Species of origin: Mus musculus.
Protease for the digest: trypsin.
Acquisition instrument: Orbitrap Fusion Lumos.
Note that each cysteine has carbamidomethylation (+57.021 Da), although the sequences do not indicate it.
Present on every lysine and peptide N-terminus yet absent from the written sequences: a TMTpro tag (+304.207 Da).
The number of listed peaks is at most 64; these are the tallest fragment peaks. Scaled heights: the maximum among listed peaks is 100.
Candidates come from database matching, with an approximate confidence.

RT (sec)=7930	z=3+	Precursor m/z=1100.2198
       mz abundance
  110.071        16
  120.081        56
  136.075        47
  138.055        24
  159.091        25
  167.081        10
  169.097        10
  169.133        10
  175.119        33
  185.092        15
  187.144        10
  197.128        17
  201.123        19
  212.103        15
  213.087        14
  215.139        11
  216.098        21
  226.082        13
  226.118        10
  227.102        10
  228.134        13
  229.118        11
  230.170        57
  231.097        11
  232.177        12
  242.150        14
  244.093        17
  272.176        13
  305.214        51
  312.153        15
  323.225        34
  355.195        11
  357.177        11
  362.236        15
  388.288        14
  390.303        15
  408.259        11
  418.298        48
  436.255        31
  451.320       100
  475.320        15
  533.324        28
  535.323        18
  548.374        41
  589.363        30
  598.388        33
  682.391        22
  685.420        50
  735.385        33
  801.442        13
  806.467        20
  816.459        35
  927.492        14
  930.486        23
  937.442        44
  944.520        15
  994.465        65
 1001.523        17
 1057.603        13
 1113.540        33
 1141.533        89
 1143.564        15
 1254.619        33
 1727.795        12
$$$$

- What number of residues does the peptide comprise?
  A total of 23 residues.

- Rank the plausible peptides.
  IDSDSDGFLTENELSQWIQMSFK
Conf.: secure, 99%

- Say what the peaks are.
  immonium F 120.081 | immonium W 159.091 | LT-CO internal 187.144 | LT-H2O internal 197.128 | LS internal 201.123 | TE-H2O internal 213.087 | LT internal 215.139 | SQ internal 216.098 | EN-H2O internal 226.082 | TE internal 231.097 | IQ internal 242.150 | EN internal 244.093 | cleaved tag 305.214 | NEL internal 357.177 | a(1) 390.303 | b(1) 418.298 | y(1) 451.320 | b(2) 533.324 | y(2) 598.388 | y(3) 685.420 | b(4) 735.385 | y(4) 816.459 | y(5)-NH3 927.492 | b(6) 937.442 | y(5) 944.520 | b(7) 994.465 | y(6) 1057.603 | a(8) 1113.540 | b(8) 1141.533 | b(9) 1254.619 | b(13) 1727.795